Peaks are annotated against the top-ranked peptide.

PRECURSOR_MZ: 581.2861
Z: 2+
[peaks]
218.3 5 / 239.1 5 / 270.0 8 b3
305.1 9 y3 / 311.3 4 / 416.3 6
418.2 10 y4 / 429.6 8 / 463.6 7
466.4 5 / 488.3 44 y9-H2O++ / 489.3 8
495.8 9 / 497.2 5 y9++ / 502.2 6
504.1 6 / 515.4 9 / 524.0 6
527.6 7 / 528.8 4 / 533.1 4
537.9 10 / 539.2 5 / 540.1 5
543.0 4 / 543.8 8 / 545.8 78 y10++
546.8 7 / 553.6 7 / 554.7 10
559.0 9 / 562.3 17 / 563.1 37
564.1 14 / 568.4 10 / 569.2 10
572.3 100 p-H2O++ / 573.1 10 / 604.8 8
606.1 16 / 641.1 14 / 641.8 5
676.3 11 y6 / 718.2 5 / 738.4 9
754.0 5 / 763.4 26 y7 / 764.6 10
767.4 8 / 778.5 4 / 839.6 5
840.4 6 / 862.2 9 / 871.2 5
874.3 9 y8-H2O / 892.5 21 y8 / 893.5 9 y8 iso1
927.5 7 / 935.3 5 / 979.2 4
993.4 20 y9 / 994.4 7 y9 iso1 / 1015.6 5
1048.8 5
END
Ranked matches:
#1 APTESEELSAK (0.99)
Modifications: none
Explained intensity: 47%
Bond coverage: 7 of 10
Source protein: Uncharacterized protein (KP509_34G055000, A0A8T2QK62)
Protein positions: 1289-1299

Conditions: Taxonomy: Ceratopteris richardii. Experimental condition: run type: fraction series; material: frond extract; extract: native extract, size exclusion chromatography. Cleavage enzyme: trypsin. Analysis was carried out on Orbitrap Fusion. Low-resolution MS/MS; allow 0.5 m/z on fragment masses.